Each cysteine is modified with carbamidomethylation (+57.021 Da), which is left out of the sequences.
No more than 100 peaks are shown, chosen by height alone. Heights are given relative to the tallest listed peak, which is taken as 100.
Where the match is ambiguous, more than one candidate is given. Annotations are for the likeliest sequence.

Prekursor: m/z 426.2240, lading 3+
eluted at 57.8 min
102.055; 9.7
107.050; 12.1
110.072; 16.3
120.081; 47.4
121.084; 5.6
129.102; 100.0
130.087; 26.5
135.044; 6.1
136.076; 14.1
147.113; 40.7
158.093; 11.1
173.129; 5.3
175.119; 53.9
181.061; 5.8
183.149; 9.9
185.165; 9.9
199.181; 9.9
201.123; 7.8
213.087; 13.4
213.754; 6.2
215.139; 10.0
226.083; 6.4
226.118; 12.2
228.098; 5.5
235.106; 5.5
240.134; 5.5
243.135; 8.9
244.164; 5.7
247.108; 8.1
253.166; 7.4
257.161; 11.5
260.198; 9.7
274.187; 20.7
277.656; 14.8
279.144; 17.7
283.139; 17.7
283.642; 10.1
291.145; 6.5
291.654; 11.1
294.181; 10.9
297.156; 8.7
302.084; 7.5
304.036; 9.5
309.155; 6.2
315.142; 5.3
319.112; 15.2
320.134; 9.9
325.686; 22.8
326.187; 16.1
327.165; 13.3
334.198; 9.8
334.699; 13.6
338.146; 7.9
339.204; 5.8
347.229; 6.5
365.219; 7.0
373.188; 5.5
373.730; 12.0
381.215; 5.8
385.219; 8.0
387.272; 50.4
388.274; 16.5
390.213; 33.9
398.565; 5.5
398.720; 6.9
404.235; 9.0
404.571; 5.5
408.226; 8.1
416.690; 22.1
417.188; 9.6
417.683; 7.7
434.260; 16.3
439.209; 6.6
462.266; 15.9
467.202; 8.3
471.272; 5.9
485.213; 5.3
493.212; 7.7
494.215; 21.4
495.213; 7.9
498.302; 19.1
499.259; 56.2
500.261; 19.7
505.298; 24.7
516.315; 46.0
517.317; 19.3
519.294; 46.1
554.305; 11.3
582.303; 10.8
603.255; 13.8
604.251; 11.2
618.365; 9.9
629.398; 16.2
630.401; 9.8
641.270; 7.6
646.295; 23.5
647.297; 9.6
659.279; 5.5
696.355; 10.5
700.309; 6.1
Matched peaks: 147.11 is y1; 260.20 is y2; 347.23 is y3; 434.26 is y4; 505.30 is y5; 338.15 is b3; 485.21 is b4; 659.28 is b6; 129.10 is y1-H2O; 130.09 is y1-NH3; 320.13 is b3-H2O; 467.20 is b4-H2O; 641.27 is b6-H2O; 102.06 is a1; 110.07 is immonium H; 120.08 is immonium F; 121.08 is immonium F M+1
Top hit: EAHFSSLASSLK - 99%
PTMs: none
Molecular formula: C56H89N15O19
Monoisotopic mass: 1275.6459 Da
Precursor mass error: +3.3 ppm
Share of listed intensity explained: 24%
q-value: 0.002
Protein match: Enoyl-[acyl-carrier-protein] reductase [NADH] (HCBAA847_2187, A0AAI8QHU7)
Protein positions: 68-79
Species: Helicobacter cinaedi
Apparently also in the isolation window: IRDNM[Oxidation]LELVR (3+), giving 175.12 is y1; 274.19 is y2; 385.22 is b3; 387.27 is y3; 499.26 is b4; 516.32 is y4; 629.40 is y5; 646.30 is b5

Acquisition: The sample analysed here came from Helicobacter cinaedi CCUG 18818 = ATCC BAA-847. Recorded for this sample: strain: ATCC BAA-847. Enzyme: trypsin. Instrument used: Q Exactive HF.